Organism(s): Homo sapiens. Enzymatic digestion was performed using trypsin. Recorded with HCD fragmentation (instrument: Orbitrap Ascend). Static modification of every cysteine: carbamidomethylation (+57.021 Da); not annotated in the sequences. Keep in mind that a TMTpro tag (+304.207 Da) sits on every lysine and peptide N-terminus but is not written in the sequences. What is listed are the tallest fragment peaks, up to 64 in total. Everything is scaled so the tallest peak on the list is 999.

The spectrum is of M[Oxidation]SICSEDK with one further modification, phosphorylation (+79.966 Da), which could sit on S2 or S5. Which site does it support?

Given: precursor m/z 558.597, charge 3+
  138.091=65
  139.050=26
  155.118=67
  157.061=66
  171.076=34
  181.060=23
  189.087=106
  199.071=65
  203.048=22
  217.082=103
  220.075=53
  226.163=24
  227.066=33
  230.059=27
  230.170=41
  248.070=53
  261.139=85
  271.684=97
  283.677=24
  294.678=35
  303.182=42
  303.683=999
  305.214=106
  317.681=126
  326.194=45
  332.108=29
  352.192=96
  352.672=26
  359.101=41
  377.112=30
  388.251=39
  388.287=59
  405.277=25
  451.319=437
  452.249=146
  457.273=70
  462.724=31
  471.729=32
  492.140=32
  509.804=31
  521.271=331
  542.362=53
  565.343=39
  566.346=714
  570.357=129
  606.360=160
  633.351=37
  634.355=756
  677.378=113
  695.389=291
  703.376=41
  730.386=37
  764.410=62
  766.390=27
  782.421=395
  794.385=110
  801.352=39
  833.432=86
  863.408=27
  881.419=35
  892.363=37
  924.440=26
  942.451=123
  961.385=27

The site is S2, and the peptide is written M[Oxidation]S[Phospho]ICSEDK. y4 at 782.421, b4 at 892.363 and y5 at 942.451: consistent with S2, not with S5.

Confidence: firm
Identified fragments: 451.319 y1, 226.163 y1²⁺, 566.346 y2, 283.677 y2²⁺, 695.389 y3, 782.421 y4, 942.451 y5, 471.729 y5²⁺, 452.249 b1, 892.363 b4, 677.378 y3-H2O, 764.410 y4-H2O, 924.440 y5-H2O, 462.724 y5-H2O²⁺, 521.271 b2-H3PO4, 634.355 b3-H3PO4, 794.385 b4-H3PO4, 881.419 b5-H3PO4, 961.385 b5-H2O, 189.087 internal-SE-CO, 199.071 internal-SE-H2O, 217.082 internal-SE, 220.075 internal-CS-CO, 230.059 internal-CS-H2O, 248.070 internal-CS, 332.108 internal-SED, 359.101 internal-CSE-H2O, 377.112 internal-CSE, 492.140 internal-CSED, 305.214 cleaved tag